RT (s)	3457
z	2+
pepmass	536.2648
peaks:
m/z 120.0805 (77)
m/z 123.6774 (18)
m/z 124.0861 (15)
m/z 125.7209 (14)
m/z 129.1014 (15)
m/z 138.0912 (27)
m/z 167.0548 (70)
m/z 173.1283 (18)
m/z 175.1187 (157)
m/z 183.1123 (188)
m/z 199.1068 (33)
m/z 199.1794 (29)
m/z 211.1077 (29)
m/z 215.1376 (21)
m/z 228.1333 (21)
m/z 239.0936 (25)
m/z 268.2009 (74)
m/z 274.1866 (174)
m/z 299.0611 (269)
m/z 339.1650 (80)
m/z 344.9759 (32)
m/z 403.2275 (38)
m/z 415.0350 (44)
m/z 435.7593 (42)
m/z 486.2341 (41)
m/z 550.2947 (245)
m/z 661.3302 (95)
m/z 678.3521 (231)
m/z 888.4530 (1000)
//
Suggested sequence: LS(+79.97)IQFEVR
Reliability: 0.99
Precursor error: -1.0 ppm
Matched intensity: 39%
Bond coverage: 5 of 7
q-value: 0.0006
Protein match: PAS domain-containing serine/threonine-protein kinase (PASK, Q96RG2)
Taxon: Homo sapiens
Residues whose order the peaks leave open: L1-I3
What each peak is: imm(F) (120.0805); y1 (175.1187); b2-H3PO4 (183.1123); y2 (274.1866); y3 (403.2275); y4 (550.2947); y5-NH3 (661.3302); y5 (678.3521)

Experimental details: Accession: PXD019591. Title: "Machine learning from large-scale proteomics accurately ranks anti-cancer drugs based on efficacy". Derived from Homo sapiens. Sample conditions: material: cancer cell line. Digestion of the proteins employed trypsin. For these measurements the instrument was Q Exactive Plus.